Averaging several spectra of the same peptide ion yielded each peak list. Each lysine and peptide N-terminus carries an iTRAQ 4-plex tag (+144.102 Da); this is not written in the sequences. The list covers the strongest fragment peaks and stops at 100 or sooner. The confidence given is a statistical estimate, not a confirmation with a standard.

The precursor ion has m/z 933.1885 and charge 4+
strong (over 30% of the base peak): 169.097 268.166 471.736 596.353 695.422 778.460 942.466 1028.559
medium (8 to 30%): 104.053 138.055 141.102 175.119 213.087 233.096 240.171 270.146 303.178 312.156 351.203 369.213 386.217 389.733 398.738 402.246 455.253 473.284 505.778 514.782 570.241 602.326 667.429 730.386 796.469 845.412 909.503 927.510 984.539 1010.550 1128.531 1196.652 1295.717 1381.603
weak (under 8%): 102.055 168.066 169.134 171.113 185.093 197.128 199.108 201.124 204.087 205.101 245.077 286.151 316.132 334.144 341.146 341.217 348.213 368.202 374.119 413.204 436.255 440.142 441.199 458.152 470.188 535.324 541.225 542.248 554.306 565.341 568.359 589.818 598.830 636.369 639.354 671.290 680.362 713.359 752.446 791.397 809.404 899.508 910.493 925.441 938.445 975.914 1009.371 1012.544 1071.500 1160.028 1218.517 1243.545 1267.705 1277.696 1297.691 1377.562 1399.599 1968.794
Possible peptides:
1) GPSPLVTMTPAVPAVT(+79.97)PVDEESSDGEPDQEAVQR (0.40)
2) GPSPLVTMTPAVPAVTPVDEES(+79.97)SDGEPDQEAVQR (0.30)
3) GPSPLVTMTPAVPAVTPVDEESS(+79.97)DGEPDQEAVQR (0.30)
Too few site-determining ions to place the modification firmly.
Fragment ions for the leading candidate:
ion	m/z
y1	175.119
y2	303.178
y3	402.246
y4	473.284
y5	602.326
y6	730.386
y7	845.412
y8	942.466
y8(2+)	471.736
y9	1071.500
y10	1128.531
b3	386.217
b5	596.353
b6	695.422
b7	796.469
b8	927.510
b9	1028.559
b11	1196.652
b12	1295.717
y2-17	286.151
y6-17	713.359
y8-17	925.441
y13-18	1399.599
b3-18	368.202
b7-18	778.460
b8-18	909.503
b9-18	1010.550
b12-18	1277.696
a5	568.359
a6	667.429
a8	899.508
a12	1267.705
internal-PA-28	141.102
internal-PA	169.097
internal-VP-28	169.134
internal-AV	171.113
internal-PS	185.093
internal-VP	197.128
internal-TP	199.108
internal-VT	201.124
internal-TM-28	205.101
internal-PD	213.087
internal-TM	233.096
internal-DE	245.077
internal-PAV	268.166
internal-TPA	270.146
internal-PVD	312.156
internal-TMT-18	316.132
internal-TMT	334.144
internal-PDQ	341.146
internal-TPAV	369.213
internal-DEE	374.119
internal-PAVPA	436.255
internal-PVDE	441.199
internal-EPDQ	470.188
internal-PAVPAV	535.324
internal-PDQEA	541.225
internal-PVDEE	570.241
imm E	102.055
imm M	104.053
b8-18 13C	910.493

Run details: Species: Mus musculus. The peptide ions were fragmented by HCD.